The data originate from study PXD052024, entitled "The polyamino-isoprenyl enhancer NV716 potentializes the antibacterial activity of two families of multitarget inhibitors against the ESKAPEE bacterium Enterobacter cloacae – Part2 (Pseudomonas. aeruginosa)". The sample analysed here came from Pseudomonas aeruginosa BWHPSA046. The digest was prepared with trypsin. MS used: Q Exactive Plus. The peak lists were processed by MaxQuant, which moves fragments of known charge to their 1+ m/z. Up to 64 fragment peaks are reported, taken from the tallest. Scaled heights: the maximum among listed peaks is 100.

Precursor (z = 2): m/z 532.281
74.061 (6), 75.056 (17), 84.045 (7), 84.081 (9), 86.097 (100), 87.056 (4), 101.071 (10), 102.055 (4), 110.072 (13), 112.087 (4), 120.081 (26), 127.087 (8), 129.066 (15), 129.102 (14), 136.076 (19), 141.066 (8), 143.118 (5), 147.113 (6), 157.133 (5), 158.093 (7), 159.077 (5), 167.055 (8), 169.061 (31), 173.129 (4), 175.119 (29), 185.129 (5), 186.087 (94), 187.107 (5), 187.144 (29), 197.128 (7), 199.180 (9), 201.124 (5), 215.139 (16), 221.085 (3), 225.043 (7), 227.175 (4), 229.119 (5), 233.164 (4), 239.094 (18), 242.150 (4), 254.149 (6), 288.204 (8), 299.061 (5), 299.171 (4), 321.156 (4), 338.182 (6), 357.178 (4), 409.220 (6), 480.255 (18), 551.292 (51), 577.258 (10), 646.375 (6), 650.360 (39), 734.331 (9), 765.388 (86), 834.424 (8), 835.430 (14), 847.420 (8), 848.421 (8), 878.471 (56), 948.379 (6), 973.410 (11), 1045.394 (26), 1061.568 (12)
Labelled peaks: y1 +R (175.119), y2 +Y (338.182), y3 +A (409.220), y4 +A (480.255), y5 +A (551.292), y6 +V (650.360), y7 +D (765.388), y8 +I (878.471), b2 +GQ (186.087), b3 +I (299.171), y2-17 (321.156), b2-17 (169.061), a2 (158.093), int ID-28 (201.124), int ID (229.119), int QI (242.150), int QID (357.178), imm. Q-17 (84.045), imm. L/I (86.097), imm. Q (101.071), imm. R-17 (112.087), imm. Y (136.076)
Sequence: GQIDVAAAYR 0.99
Calculated mass: 1062.5458 Da
Bond coverage: 8 of 9
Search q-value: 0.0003
Source protein: Histidine ammonia-lyase (hutH, Q9HU85)
Position in protein: 248-257
Protein's organism: Pseudomonas aeruginosa
Observed mass: 1062.547 Da